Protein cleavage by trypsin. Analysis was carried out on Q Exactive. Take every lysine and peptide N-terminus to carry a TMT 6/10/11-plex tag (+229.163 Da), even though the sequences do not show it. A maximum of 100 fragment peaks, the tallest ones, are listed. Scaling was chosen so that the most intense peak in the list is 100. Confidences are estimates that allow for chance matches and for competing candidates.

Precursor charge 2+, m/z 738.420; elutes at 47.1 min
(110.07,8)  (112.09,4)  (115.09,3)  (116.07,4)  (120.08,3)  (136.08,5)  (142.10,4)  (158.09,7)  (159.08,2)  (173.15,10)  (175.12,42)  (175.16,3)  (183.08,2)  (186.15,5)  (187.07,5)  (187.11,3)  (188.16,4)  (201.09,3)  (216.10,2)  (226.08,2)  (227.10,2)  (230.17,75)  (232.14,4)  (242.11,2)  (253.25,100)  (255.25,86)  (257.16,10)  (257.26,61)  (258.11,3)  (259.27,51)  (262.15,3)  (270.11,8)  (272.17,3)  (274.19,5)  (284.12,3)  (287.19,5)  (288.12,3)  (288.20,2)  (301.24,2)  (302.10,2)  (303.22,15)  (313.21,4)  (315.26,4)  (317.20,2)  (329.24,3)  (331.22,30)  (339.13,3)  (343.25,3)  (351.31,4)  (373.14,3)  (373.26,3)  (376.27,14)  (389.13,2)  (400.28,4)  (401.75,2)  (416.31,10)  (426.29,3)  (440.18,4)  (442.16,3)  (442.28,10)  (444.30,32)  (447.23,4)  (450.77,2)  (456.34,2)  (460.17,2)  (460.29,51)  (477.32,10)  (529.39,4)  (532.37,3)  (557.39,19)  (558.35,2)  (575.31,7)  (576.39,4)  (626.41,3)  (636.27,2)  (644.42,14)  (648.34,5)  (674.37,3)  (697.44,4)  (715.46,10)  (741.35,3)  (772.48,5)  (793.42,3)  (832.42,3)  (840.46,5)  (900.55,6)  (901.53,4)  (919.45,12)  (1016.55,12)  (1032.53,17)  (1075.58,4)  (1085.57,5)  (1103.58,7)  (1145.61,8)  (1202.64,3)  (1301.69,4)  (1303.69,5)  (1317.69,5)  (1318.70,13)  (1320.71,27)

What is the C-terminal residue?
Arginine, i.e. R.

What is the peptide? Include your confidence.
TIISAGEDSVVR
Match confidence: 0.99
Could also be: n/a

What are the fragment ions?
175.12 y1
274.19 y2
373.26 y3
460.29 y4
575.31 y5
832.42 y8
919.45 y9
1032.53 y10
1145.61 y11
331.22 b1
444.30 b2
557.39 b3
644.42 b4
715.46 b5
772.48 b6
1016.55 b8
1103.58 b9
1202.64 b10
158.09 y1-NH3
257.16 y2-NH3
442.28 y4-H2O
426.29 b2-H2O
626.41 b4-H2O
697.44 b5-H2O
1085.57 b9-H2O
303.22 a1
416.31 a2
529.39 a3
1075.58 a9
216.10 int SAG
258.11 int AGE
302.10 int GED
373.14 int AGED
389.13 int GEDS
112.09 R-NH3 immonium
230.17 tag ion

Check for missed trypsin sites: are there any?
Missed cleavages: none.

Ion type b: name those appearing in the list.
b1, b2, b3, b4, b5, b6, b8, b9 and b10.

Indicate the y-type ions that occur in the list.
y1, y2, y3, y4, y5, y8, y9, y10 and y11.